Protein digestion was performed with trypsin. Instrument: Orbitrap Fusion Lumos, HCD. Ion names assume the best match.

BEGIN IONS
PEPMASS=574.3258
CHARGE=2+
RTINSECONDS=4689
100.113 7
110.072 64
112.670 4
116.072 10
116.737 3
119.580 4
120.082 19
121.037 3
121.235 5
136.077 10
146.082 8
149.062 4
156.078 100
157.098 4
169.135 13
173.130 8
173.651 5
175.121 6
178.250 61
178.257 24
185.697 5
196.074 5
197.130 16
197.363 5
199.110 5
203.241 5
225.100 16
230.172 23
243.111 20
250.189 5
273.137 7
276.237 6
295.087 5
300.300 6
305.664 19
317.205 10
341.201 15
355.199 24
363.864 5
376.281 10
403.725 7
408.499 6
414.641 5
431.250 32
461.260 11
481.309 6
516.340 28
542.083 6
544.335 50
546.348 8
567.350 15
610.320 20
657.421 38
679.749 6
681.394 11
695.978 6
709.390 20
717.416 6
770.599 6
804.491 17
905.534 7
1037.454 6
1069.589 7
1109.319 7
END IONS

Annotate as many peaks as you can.
- 156.08: y1
- 110.07: H immonium
- 544.34: b3
- 657.42: b4
- 431.25: b2
- 516.34: a3
- 230.17: cleaved tag
- 243.11: y2
- 120.08: F immonium
- 804.49: b5
- 225.10: y2-H2O
- 317.21: b1
- 905.53: b6

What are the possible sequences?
{"(+229.16)-SNIIFTSH": "firm, 99%"}

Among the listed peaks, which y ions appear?
y1 and y2.

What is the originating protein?
ABC transporter related (Dhaf_1560, B8FP85), residues 510 to 517.

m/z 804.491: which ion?
Ion: b5. m/z: 804.491. Corresponds to the first 5 residues (SNIIF), charge 1+.